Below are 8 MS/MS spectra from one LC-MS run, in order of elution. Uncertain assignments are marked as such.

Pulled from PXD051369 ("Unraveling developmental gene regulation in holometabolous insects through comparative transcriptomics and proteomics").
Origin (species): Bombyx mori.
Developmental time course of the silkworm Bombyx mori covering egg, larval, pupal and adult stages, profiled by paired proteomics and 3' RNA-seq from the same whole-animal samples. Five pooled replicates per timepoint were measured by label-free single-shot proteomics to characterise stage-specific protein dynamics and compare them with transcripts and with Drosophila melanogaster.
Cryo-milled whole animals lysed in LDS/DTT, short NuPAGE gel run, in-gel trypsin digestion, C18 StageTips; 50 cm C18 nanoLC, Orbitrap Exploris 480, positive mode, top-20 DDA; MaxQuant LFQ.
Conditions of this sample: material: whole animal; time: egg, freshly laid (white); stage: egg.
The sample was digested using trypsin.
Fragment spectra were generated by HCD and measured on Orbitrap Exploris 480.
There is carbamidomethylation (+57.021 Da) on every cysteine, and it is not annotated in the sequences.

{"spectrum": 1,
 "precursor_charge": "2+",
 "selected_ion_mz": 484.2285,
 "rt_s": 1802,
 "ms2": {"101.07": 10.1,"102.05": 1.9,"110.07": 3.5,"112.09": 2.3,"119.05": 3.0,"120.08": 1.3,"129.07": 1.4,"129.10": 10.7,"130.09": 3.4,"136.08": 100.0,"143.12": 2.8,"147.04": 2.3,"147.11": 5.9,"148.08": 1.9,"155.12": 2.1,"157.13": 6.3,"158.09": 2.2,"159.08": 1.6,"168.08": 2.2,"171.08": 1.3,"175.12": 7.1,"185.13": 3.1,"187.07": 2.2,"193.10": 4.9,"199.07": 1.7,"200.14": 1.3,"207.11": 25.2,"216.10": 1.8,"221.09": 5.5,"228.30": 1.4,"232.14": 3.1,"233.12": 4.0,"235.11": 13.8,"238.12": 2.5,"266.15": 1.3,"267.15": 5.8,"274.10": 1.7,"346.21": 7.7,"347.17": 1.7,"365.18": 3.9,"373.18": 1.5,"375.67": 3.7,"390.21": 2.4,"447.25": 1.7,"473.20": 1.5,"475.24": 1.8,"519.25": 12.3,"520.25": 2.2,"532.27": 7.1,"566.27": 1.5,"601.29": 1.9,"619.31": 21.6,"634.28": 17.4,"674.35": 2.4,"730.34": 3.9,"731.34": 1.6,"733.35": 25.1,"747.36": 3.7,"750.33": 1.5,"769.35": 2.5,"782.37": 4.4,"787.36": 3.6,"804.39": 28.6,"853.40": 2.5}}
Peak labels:
175.12,y1 +R
390.21,y3 +NT
519.25,y4 +E
634.28,y5 +D
733.35,y6 +V
804.39,y7 +A
235.11,b2 +YA
158.09,y1-NH3
373.18,y3-NH3
787.36,y7-NH3
207.11,a2
216.10,internal NT
102.05,immonium E
112.09,immonium R-NH3
136.08,immonium Y
Putative IDs:
  YAVDENTR	95%
Bond coverage: 6 of 7
Organism: Bombyx mori

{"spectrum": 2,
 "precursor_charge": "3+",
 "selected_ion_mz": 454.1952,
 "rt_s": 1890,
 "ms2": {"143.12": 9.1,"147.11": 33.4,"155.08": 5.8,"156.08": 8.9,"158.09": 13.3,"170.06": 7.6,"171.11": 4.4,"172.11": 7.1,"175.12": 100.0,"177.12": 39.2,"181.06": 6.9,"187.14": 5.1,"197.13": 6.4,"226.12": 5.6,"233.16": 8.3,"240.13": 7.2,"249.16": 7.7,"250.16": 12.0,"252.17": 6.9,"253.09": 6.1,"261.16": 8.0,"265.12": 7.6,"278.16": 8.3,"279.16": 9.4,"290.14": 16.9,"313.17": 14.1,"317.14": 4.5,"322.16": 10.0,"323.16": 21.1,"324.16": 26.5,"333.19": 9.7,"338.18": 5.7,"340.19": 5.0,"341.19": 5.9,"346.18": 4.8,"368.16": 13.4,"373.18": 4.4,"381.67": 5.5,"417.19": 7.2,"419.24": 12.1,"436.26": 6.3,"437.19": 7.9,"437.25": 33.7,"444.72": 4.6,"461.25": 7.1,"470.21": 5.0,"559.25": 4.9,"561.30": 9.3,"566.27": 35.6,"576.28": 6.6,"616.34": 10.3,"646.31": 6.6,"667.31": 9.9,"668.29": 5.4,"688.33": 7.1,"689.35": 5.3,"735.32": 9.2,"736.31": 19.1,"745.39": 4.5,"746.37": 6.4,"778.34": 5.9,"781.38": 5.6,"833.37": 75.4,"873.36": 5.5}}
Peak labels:
175.12,y1 +R
333.19,y3 +SA
461.25,y4 +Q
576.28,y5 +D
736.31,y6 +C
873.36,y7 +H
437.19,y7 2+
559.25,y9 2+ +ML
158.09,y1-NH3
470.21,b4-H2O
Putative IDs:
  QDMLHCDQSAR	95%
Bond coverage: 7 of 10
Organism: Bombyx mori

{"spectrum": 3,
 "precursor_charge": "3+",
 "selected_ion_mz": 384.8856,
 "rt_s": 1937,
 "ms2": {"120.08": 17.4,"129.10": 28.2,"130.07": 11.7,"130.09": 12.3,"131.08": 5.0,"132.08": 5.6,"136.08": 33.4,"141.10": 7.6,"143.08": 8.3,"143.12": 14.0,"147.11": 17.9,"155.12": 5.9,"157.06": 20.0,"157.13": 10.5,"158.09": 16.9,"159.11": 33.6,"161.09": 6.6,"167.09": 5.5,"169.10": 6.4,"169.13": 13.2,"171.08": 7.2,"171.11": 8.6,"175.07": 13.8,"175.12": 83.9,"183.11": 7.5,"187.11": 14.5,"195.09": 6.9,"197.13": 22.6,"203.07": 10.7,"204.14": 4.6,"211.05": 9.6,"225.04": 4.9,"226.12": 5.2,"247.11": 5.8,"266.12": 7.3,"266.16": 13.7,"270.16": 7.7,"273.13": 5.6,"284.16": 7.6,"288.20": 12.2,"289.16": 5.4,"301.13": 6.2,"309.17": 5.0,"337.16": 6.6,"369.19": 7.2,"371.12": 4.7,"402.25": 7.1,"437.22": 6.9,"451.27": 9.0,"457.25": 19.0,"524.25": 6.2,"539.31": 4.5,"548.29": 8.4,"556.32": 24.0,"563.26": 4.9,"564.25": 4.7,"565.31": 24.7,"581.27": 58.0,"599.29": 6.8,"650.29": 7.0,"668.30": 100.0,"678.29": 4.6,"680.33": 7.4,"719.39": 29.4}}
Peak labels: -
Putative IDs: unknown

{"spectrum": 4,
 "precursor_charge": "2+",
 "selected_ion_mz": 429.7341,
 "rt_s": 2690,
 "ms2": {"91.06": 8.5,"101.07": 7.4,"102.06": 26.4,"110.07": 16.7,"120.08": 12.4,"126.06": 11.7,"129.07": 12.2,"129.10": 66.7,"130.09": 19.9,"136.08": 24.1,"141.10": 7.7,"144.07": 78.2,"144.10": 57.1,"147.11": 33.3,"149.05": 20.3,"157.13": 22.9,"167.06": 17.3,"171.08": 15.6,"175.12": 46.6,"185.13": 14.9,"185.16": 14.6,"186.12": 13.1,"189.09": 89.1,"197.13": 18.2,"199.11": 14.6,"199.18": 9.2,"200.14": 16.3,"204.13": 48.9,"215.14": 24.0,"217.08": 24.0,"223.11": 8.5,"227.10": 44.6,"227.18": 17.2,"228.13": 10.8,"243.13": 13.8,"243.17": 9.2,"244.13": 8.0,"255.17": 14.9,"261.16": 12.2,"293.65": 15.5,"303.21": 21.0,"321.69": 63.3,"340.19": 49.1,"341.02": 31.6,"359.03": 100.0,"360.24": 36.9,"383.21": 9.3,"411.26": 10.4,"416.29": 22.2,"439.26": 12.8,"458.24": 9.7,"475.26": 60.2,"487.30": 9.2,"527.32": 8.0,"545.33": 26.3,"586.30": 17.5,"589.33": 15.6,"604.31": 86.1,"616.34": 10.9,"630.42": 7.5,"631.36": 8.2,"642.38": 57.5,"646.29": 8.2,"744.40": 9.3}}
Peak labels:
147.11,y1 +K
204.13,y2 +G
303.21,y3 +V
416.29,y4 +L
545.33,y5 +E
642.38,y6 +P
321.69,y6 2+
217.08,b2 +DT
129.10,y1-H2O
130.09,y1-NH3
186.12,y2-H2O
527.32,y5-H2O
189.09,a2
340.19,internal PEL
439.26,internal PELV
102.06,immonium E
Putative IDs:
  DTPELVGK	95%
Bond coverage: 6 of 7
Organism: Bombyx mori

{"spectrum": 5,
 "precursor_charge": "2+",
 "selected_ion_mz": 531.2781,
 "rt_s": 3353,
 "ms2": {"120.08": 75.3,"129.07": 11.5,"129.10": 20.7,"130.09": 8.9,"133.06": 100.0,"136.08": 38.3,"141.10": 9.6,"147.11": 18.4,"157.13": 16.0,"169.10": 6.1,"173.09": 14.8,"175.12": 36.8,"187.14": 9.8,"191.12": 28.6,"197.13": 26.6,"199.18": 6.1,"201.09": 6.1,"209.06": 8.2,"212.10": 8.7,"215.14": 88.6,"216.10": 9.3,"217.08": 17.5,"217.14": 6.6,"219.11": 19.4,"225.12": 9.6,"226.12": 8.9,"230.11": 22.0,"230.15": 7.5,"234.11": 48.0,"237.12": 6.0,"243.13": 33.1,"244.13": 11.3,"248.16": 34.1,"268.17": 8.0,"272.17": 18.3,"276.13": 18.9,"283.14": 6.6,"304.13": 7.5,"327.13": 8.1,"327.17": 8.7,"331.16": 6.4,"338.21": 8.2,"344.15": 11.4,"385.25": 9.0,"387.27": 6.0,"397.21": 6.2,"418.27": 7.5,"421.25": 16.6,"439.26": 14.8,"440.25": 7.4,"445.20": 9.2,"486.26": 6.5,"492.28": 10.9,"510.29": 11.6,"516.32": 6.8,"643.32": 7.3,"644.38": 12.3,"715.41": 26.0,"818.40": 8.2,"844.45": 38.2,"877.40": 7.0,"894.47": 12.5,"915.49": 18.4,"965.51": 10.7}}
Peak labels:
133.06,y1 +N
234.11,y2 +T
243.13,b2 +EI
216.10,y2-H2O
217.08,y2-NH3
344.15,y3-H2O
445.20,y4-H2O
915.49,y9-NH3
225.12,b2-H2O
338.21,b3-H2O
439.26,b4-H2O
510.29,b5-H2O
215.14,a2
226.12,internal TAA-H2O
244.13,internal TAA
331.16,internal TQT
Putative IDs:
  EILTAATQTN	70%
  none of these	30%

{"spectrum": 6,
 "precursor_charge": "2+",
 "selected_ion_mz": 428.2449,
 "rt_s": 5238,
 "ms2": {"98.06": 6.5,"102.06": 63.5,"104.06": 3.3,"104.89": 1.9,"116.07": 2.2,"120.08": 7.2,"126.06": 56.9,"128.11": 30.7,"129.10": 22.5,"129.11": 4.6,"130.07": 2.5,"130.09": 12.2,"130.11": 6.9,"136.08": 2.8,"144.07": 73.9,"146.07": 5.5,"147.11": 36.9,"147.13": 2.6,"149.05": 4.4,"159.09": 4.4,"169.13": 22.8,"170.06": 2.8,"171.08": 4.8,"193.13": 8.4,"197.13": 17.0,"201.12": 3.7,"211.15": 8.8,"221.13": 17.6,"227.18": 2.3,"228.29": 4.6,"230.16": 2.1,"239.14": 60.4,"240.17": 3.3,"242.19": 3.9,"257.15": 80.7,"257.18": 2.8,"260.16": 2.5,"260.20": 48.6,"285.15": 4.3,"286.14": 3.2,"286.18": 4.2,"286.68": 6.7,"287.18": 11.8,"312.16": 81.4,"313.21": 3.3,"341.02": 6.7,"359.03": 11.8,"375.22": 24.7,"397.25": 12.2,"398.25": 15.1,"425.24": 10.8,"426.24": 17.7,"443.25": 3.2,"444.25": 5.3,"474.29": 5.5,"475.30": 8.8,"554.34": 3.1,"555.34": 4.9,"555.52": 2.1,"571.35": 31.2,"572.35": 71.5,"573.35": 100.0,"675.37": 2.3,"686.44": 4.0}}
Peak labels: -
Putative IDs: unassigned

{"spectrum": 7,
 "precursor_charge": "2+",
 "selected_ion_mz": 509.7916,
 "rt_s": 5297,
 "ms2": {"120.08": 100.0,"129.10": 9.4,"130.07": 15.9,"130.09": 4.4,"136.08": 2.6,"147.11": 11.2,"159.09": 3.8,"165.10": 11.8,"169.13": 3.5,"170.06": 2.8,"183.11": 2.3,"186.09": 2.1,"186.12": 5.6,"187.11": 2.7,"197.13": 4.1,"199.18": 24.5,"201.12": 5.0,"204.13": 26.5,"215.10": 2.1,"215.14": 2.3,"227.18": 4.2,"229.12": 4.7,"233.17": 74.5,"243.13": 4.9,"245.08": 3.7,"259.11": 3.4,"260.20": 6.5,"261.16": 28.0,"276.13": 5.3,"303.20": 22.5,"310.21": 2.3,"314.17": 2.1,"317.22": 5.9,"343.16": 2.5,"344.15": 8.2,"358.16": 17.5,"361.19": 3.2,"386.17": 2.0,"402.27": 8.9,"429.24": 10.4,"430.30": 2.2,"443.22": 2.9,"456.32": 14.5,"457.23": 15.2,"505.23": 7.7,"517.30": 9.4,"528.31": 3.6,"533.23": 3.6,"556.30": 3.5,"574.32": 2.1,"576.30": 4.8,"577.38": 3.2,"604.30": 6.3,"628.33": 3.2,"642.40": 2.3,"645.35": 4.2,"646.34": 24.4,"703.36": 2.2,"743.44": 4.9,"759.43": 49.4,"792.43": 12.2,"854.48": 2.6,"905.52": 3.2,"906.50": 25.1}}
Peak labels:
147.11,y1 +K
260.20,y2 +L
456.32,y4 +PV
642.40,y5 +W
743.44,y6 +T
276.13,b2 +FQ
129.10,y1-H2O
130.09,y1-NH3
854.48,y7-NH3
259.11,b2-NH3
310.21,internal PVL
120.08,immonium F
159.09,immonium W
Putative IDs:
  FQTWPVLK	80%
  none of these	20%
Likely interfering peptide: IFLEDVVGK (2+, m/z 510.29): y2 204.13, b2 261.16, y3 303.20, y4 402.27, y5 517.30, y6 646.34, y7 759.43, y8 906.50

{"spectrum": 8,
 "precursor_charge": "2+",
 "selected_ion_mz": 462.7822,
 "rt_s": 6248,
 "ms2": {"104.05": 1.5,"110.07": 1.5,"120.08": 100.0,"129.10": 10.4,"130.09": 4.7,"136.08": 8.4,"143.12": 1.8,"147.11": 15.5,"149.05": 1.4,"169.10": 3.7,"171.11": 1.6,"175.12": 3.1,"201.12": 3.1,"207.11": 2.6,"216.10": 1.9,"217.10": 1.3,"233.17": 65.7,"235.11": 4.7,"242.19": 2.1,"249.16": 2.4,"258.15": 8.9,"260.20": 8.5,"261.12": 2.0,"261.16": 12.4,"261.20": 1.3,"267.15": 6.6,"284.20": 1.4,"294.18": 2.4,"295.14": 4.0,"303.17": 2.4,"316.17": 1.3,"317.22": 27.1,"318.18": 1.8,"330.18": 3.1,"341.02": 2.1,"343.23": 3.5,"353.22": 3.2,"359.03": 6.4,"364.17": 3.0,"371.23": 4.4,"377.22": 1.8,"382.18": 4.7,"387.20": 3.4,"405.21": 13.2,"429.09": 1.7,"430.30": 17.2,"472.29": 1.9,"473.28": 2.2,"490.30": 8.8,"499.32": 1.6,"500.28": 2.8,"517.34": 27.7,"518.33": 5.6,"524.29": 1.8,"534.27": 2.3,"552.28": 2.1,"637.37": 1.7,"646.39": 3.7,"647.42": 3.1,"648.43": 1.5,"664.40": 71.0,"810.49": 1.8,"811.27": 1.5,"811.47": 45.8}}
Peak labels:
147.11,y1 +K
260.20,y2 +L
317.22,y3 +G
430.30,y4 +L
517.34,y5 +S
664.40,y6 +F
811.47,y7 +F
261.16,b2 +IF
129.10,y1-H2O
130.09,y1-NH3
242.19,y2-H2O
499.32,y5-H2O
646.39,y6-H2O
233.17,a2
143.12,internal LG-CO
171.11,internal LG
201.12,internal SL
207.11,internal FS-CO
217.10,internal FS-H2O
235.11,internal FS
258.15,internal SLG
267.15,internal FF-CO
284.20,internal LGL
295.14,internal FF
364.17,internal FFS-H2O
371.23,internal SLGL
382.18,internal FFS
405.21,internal FSLG
120.08,immonium F
Putative IDs:
  IFFSLGLK	99%
Bond coverage: 7 of 7